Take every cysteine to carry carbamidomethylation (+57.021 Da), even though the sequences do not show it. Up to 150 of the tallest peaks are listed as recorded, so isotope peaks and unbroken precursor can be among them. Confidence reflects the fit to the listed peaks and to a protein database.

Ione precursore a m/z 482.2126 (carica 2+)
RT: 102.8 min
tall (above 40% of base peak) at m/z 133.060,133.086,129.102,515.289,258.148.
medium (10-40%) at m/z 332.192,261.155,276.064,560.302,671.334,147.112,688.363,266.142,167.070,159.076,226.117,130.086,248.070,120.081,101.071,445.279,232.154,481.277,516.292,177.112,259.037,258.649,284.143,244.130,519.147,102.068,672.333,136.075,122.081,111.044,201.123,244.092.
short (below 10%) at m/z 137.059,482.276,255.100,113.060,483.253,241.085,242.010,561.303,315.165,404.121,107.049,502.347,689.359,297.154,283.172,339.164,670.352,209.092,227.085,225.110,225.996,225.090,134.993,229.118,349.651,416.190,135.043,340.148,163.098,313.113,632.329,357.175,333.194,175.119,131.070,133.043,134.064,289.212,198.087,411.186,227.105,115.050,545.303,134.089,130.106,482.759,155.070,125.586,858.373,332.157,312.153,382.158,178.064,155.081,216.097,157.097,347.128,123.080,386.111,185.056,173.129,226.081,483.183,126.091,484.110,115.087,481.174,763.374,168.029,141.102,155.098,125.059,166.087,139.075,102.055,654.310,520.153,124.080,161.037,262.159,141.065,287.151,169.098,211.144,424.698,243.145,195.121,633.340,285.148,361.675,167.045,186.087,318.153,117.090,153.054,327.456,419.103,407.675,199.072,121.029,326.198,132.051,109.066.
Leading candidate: DCQDIANK (prob. 0.99)
PTMs: only the fixed ones
Error: -2.2 ppm
Cleavages seen: 7 of 7
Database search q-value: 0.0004
Protein match: Fibrinogen gamma chain (FGG, P02679)
Observed mass: 962.411 Da
Order not fixed by the main ion series: none
Marked peaks:
ion	m/z
y1	147.112
y2	261.155
y3	332.192
y4	445.279
y5	560.302
y6	688.363
y7^2	424.698
b2	276.064
b3	404.121
b4	519.147
y1-H2O	129.102
y1-NH3	130.086
y2-H2O	243.145
y2-NH3	244.130
y3-NH3	315.165
y6-H2O	670.352
y6-NH3	671.334
y7-NH3^2	416.190
b3-H2O	386.111
a2	248.070
internal QDI	357.175
Q immonium	101.071
C(cam) immonium	133.043
y1-H2O+i	130.106
y2+i	262.159
y3+i	333.194
b4+i	520.153
y5+i	561.303
y6-NH3+i	672.333

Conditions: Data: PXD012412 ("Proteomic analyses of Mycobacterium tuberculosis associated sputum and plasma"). Organisms in this study: Mycobacterium tuberculosis and Homo sapiens. Conditions of this sample: material: blood plasma; extract: FASP tryptic digest. Proteolytic enzyme: trypsin. Instrument: Q Exactive, HCD.